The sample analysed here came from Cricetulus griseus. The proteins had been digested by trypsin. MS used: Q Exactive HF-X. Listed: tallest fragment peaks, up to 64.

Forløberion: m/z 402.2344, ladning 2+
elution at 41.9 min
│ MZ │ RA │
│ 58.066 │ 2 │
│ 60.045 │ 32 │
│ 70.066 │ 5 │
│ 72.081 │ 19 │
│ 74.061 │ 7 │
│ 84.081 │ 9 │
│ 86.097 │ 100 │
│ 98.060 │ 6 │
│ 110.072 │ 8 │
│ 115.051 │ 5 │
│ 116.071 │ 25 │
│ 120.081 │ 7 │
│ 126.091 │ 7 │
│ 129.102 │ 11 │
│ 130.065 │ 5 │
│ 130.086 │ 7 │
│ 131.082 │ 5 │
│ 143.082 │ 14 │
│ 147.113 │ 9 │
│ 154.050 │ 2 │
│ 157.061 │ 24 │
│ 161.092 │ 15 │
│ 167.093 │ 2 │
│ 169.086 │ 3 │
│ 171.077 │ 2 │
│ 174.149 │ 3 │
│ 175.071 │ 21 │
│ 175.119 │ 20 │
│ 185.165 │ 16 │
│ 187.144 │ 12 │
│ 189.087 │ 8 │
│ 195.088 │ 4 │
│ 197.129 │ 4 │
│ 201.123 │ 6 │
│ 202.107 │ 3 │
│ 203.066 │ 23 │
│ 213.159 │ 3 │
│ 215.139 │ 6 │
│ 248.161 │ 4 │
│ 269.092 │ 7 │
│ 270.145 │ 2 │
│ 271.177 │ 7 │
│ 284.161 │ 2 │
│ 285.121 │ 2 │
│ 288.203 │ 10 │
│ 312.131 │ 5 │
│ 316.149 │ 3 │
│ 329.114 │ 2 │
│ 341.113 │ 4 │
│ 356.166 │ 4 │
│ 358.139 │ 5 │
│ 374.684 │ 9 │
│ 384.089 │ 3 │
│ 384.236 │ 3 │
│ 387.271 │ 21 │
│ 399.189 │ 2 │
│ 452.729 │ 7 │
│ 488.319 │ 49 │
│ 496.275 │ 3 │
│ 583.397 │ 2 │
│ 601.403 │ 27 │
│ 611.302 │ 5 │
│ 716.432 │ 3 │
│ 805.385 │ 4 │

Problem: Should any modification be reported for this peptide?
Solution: The answer is yes: deamidation on N2.

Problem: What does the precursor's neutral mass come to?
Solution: It comes to 802.454 Da, via (m/z − 1.00728) × 2.

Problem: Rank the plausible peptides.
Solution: SN[Deamidated]LTVLR (0.99)

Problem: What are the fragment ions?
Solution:
175.12,y1
288.20,y2
387.27,y3
488.32,y4
601.40,y5
716.43,y6
203.07,b2
316.15,b3
271.18,y2-NH3
583.40,y5-H2O
399.19,b4-H2O
60.05,a1
175.07,a2
185.17,internal VL-CO
187.14,internal LT-CO
197.13,internal LT-H2O
201.12,internal TV
213.16,internal VL
215.14,internal LT
72.08,immonium V
74.06,immonium T
86.10,immonium L/I